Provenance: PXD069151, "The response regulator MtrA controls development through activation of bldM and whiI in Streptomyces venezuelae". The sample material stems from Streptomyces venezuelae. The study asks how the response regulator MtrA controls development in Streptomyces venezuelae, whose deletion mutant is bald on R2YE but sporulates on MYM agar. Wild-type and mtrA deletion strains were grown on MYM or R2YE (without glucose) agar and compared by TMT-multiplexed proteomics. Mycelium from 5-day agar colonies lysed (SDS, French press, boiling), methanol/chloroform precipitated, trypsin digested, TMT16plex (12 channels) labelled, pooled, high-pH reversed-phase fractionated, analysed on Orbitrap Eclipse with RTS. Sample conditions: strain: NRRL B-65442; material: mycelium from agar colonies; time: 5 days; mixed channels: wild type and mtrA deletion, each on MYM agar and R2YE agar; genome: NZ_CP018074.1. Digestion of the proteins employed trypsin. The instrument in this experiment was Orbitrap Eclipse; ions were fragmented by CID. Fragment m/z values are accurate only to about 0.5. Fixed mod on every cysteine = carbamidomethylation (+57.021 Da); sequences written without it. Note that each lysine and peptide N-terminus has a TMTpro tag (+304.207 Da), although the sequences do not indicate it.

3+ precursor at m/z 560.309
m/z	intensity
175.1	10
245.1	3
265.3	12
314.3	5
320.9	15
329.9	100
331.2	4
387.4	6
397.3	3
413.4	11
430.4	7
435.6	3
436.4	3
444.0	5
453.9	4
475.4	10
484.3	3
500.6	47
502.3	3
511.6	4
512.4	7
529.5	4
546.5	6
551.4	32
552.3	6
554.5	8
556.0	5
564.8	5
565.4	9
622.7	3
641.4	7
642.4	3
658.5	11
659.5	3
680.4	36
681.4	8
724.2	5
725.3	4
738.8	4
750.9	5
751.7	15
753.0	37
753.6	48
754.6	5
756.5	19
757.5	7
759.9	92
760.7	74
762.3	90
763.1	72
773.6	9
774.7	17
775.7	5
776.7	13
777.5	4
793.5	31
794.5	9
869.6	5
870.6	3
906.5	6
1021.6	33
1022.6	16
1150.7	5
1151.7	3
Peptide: MDELLDEVVRR [99%]
Mods: only the fixed ones
Chemical formula: C65[13C]7H124N18[15N]2O23S
Theoretical neutral mass: 1677.9044 Da
Share of listed intensity explained: 51%
Bonds covered: 10 of 10
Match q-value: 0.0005
Precursor neutral mass: 1677.905 Da
Stretches of unproven order: none
Ion assignments:
175.1	10	y1
245.1	3	?
265.3	12	y4++
314.3	5	y2-NH3
320.9	15	y5-H2O++
329.9	100	y5++
331.2	4	y2
387.4	6	y6++
397.3	3	?
413.4	11	y3-NH3
430.4	7	y3
435.6	3	?
436.4	3	b1
444.0	5	y7++
453.9	4	b5++
475.4	10	?
484.3	3	?
500.6	47	y8++
502.3	3	?
511.6	4	?
512.4	7	y4-NH3
529.5	4	y4
546.5	6	?
551.4	32	b2
552.3	6	b2 isotope
554.5	8	precursor-H2O+++
556.0	5	?
564.8	5	?
565.4	9	?
622.7	3	?
641.4	7	y5-NH3
642.4	3	y5-NH3 isotope
658.5	11	y5
659.5	3	y5 isotope
680.4	36	b3
681.4	8	b3 isotope
724.2	5	?
725.3	4	?
738.8	4	?
750.9	5	?
751.7	15	?
753.0	37	b10++
753.6	48	?
754.6	5	?
756.5	19	y6-NH3
757.5	7	y6-NH3 isotope
759.9	92	?
760.7	74	?
762.3	90	?
763.1	72	?
773.6	9	y6
774.7	17	?
775.7	5	?
776.7	13	?
777.5	4	?
793.5	31	b4
794.5	9	b4 isotope
869.6	5	?
870.6	3	?
906.5	6	b5
1021.6	33	b6
1022.6	16	b6 isotope
1150.7	5	b7
1151.7	3	b7 isotope